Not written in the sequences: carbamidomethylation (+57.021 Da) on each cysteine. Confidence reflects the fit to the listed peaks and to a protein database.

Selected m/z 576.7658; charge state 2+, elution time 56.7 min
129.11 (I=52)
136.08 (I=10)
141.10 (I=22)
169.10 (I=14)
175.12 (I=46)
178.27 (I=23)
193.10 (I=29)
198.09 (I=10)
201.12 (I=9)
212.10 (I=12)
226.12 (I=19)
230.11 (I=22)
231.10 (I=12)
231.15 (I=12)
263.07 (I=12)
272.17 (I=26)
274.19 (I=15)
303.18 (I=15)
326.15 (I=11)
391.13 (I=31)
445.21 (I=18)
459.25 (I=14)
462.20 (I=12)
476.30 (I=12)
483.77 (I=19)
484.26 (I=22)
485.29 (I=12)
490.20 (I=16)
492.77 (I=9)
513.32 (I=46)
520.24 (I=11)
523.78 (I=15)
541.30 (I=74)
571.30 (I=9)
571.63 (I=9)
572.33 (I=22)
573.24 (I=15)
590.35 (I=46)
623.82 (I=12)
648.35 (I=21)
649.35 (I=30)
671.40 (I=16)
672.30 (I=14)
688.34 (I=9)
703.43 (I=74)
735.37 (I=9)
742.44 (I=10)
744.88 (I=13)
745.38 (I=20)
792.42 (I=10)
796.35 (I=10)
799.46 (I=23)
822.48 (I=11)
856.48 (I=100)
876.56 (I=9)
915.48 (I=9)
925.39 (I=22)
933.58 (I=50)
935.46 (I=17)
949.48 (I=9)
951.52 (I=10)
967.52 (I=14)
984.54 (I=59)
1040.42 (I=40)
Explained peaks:
y2-H2O: 230.11
y2-NH3: 231.10
b2: 263.07
b3: 391.13
y5-H2O: 445.21
a4: 462.20
b4: 490.20
b5-H2O: 573.24
b6-H2O: 672.30
y8-NH3: 745.38
Assignment: M(+15.99)DQVTVGGTQT - fairly high, 90%
Mods: oxidation on M1; Elemental formula: C45H77N13O20S; Monoisotopic mass: 1151.5129 Da; Precursor error: +3.6 ppm; Matched intensity: 12%; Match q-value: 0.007; From protein: Zn-dependent protease protein (tldD, Q2KBM5); Position in protein: 461-471; Organism: Rhizobium etli; Residues whose order the peaks leave open: M1-D2, T5-T11
Likely co-fragmented peptide: APQGGAVLFHR [z=2] - b2 169.10, y1 175.12, y4 572.33, y5 671.40, y6 742.44, y7 799.46, y8 856.48, y9 984.54

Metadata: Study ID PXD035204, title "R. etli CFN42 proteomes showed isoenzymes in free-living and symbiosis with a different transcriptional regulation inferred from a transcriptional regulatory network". In terms of species, the sample is from Rhizobium etli CFN 42. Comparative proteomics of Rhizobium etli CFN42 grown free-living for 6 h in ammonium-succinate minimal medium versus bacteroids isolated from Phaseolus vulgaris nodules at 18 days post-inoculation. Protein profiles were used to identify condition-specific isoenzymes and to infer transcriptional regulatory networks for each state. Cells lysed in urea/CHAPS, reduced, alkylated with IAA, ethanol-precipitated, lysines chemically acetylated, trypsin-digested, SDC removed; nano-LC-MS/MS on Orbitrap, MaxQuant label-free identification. Sample details: strain: CFN42; material: bacteroids from root nodules; setting: symbiosis with Phaseolus vulgaris; time: 18 days post-inoculation. The protease used was trypsin. The instrument in this experiment was LTQ; ions were fragmented by HCD.